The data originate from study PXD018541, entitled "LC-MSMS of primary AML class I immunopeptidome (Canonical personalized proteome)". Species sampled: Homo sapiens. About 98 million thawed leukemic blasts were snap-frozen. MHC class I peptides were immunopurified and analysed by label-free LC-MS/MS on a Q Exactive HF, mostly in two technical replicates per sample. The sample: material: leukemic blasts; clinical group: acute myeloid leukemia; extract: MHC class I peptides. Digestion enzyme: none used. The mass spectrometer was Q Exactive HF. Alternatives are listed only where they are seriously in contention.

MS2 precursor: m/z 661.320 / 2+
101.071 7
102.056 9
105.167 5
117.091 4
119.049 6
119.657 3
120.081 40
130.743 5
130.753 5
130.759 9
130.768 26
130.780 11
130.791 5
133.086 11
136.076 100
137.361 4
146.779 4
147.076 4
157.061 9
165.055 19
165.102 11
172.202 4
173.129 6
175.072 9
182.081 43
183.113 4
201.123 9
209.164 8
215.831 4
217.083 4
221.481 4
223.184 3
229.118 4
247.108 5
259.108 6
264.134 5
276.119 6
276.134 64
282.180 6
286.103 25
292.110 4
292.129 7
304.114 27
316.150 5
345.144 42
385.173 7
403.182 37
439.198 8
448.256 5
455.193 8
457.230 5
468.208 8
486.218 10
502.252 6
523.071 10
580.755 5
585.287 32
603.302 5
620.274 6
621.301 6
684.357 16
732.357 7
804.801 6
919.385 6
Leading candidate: SSEVVTVFQYY [0.99]
Modifications: none | Calculated mass: 1320.6238 Da | Intensity explained: 70% | Cleavages seen: 8 of 10 | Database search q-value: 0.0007 | Protein's organism: Homo sapiens | Observed mass: 1320.625 Da | Stretches of unproven order: F8-Q9
Fragment ions:
182.08	y1 +Y
345.14	y2 +Y
620.27	y4 +FQ
175.07	b2 +SS
304.11	b3 +E
403.18	b4 +V
502.25	b5 +V
603.30	b6 +T
455.19	y3-18
157.06	b2-18
286.10	b3-18
385.17	b4-18
585.29	b6-18
684.36	b7-18
147.08	a2
276.12	a3
173.13	int. VT-28
183.11	int. VT-18
201.12	int. VT
217.08	int. SE
229.12	int. EV
264.13	int. QY-28
276.13	int. FQ
292.13	int. QY
316.15	int. SEV
439.20	int. FQY
101.07	Imm-Q
102.06	Imm-E
120.08	Imm-F
136.08	Imm-Y